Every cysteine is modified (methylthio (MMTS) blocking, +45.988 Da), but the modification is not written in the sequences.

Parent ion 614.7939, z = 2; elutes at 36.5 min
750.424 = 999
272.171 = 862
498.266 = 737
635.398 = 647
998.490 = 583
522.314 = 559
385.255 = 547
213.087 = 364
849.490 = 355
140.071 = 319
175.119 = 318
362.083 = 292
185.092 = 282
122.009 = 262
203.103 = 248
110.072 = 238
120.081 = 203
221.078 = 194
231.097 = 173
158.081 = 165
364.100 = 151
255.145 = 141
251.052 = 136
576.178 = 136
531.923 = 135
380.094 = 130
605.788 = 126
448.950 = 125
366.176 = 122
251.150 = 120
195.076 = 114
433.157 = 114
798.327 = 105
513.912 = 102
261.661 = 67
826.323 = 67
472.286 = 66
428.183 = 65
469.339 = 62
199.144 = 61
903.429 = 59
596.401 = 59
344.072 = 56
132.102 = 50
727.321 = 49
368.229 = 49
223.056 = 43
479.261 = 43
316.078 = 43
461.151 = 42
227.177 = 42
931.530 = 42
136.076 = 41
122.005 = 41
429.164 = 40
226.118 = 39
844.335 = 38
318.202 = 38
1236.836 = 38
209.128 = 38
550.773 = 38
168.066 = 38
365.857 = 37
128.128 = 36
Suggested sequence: ETCVDLHLPR
Probability correct: 0.99
Mods: only the fixed ones | Monoisotopic mass: 1227.5740 Da | Precursor error: -0.6 ppm | Explained intensity: 66% | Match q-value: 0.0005 | Protein's organism: Homo sapiens | Order not fixed by the main ion series: E1-T2
Annotated peaks:
750.424 = 999 "y6"
272.171 = 862 "y2"
498.266 = 737 "unknown"
635.398 = 647 "y5"
998.490 = 583 "y8"
522.314 = 559 "y4"
385.255 = 547 "y3"
213.087 = 364 "b2-H2O"
849.490 = 355 "y7"
140.071 = 319 "unknown"
175.119 = 318 "y1"
362.083 = 292 "b3-H2O"
185.092 = 282 "unknown"
122.009 = 262 "unknown"
203.103 = 248 "a2"
110.072 = 238 "Imm-H"
120.081 = 203 "unknown"
221.078 = 194 "unknown"
231.097 = 173 "b2"
158.081 = 165 "unknown"
364.100 = 151 "int CVD"
255.145 = 141 "y2-NH3"
251.052 = 136 "int TC"
576.178 = 136 "b5-H2O"
531.923 = 135 "unknown"
380.094 = 130 "b3"
605.788 = 126 "prec-H2O++"
448.950 = 125 "unknown"
366.176 = 122 "int DLH"
251.150 = 120 "int LH"
195.076 = 114 "unknown"
433.157 = 114 "unknown"
798.327 = 105 "unknown"
513.912 = 102 "unknown"
261.661 = 67 "unknown"
826.323 = 67 "b7-H2O"
472.286 = 66 "unknown"
428.183 = 65 "unknown"
469.339 = 62 "unknown"
199.144 = 61 "unknown"
903.429 = 59 "unknown"
596.401 = 59 "unknown"
344.072 = 56 "unknown"
132.102 = 50 "unknown"
727.321 = 49 "unknown"
368.229 = 49 "y3-NH3"
223.056 = 43 "int TC-CO"
479.261 = 43 "int DLHL"
316.078 = 43 "unknown"
461.151 = 42 "b4-H2O"
227.177 = 42 "unknown"
931.530 = 42 "unknown"
136.076 = 41 "unknown"
122.005 = 41 "unknown"
429.164 = 40 "unknown"
226.118 = 39 "unknown"
844.335 = 38 "b7"
318.202 = 38 "y5++"
1236.836 = 38 "unknown"
209.128 = 38 "unknown"
550.773 = 38 "unknown"
168.066 = 38 "unknown"
365.857 = 37 "unknown"
128.128 = 36 "unknown"

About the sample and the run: The study covers Caenorhabditis elegans and Homo sapiens. The sample: strain: HEK293; material: cells; genotype: HA::AdipoR2 stable expression; extract: anti-HA immunoprecipitate; method: Q Exactive HF, HCD. The peptides come from proteins digested with trypsin. Fragmentation method: HCD.